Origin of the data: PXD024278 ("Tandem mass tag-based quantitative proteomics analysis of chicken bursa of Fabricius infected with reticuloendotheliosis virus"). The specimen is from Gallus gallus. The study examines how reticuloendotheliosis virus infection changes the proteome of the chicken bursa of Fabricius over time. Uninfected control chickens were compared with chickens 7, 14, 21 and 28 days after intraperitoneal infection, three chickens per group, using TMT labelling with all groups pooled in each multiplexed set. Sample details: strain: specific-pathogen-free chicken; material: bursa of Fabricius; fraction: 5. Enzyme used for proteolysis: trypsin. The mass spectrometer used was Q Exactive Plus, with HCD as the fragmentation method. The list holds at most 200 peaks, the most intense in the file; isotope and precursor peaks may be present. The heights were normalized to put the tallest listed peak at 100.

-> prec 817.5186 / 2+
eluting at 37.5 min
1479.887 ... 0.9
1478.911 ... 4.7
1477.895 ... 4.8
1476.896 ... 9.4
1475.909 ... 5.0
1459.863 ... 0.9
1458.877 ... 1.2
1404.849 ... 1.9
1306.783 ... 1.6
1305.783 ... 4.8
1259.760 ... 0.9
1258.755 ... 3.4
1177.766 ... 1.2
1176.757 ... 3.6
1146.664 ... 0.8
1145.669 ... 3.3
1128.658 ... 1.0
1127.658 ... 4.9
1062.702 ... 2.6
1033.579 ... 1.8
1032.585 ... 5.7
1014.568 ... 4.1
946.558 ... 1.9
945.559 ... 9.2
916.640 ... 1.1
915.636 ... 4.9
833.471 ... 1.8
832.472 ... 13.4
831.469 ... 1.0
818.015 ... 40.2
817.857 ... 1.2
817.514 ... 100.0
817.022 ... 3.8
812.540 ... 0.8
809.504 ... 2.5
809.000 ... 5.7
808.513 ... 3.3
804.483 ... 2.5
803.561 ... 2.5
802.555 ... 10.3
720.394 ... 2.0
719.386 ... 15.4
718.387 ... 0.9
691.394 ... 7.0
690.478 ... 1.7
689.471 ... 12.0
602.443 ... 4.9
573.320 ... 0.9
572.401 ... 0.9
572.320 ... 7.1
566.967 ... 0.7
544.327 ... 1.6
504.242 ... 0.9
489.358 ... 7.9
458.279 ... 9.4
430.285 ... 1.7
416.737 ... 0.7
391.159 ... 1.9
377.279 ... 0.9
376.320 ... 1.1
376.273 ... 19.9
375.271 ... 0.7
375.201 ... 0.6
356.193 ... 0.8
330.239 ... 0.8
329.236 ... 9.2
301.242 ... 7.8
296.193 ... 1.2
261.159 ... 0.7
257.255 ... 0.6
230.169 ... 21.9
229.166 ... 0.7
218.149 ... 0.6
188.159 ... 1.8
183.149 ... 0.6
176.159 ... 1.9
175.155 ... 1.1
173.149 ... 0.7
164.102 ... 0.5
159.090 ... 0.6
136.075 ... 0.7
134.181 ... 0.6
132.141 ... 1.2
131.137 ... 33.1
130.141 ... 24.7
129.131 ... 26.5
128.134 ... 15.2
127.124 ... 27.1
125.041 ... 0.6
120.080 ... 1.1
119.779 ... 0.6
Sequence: [TMT6plex]-VENFIISLIK[TMT6plex], very high
Modified residues: a TMT 6/10/11-plex tag on the N-terminus and a TMT 6/10/11-plex tag on K10; Precursor mass error: +0.4 ppm; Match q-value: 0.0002; From protein: Inositol-1-monophosphatase (IMPA1, A0A8V0XJA5); Protein positions: 80-89; Protein's organism: Gallus gallus; Measured neutral mass: 1633.023 Da; Order not shown by the fragments: none
Explained peaks: immonium F = 120.080, tag reporter = 127.124, tag reporter = 128.134, tag reporter = 129.131, tag reporter = 130.141, tag reporter = 131.137, tag reporter isotope = 132.141, whole tag = 230.169, internal FI = 261.159, a1+ = 301.242, b1+ = 329.236, b1+ isotope = 330.239, internal NFI = 375.201, y1+ = 376.273, y1+ isotope = 377.279, internal ENF = 391.159, a2+ = 430.285, b2+ = 458.279, y2+ = 489.358, internal ENFI = 504.242, a3+ = 544.327, b3+ = 572.320, b3+ isotope = 573.320, y3+ = 602.443, y4+ = 689.471, y4+ isotope = 690.478, a4+ = 691.394, b4+ = 719.386, b4+ isotope = 720.394, y5+ = 802.555, y5+ isotope = 803.561, p-H2O++ = 808.513, p-NH3++ = 809.000, p-NH3++ isotope = 809.504, p++ = 817.514, p++ isotope = 818.015, b5+ = 832.472, b5+ isotope = 833.471, y6+ = 915.636, y6+ isotope = 916.640, b6+ = 945.559, b6+ isotope = 946.558, b7-H2O+ = 1014.568, b7+ = 1032.585, y7+ = 1062.702, b8-H2O+ = 1127.658, b8-H2O+ isotope = 1128.658, b8+ = 1145.669, b8+ isotope = 1146.664, y8+ = 1176.757, y8+ isotope = 1177.766, b9+ = 1258.755, b9+ isotope = 1259.760, y9+ = 1305.783, y9+ isotope = 1306.783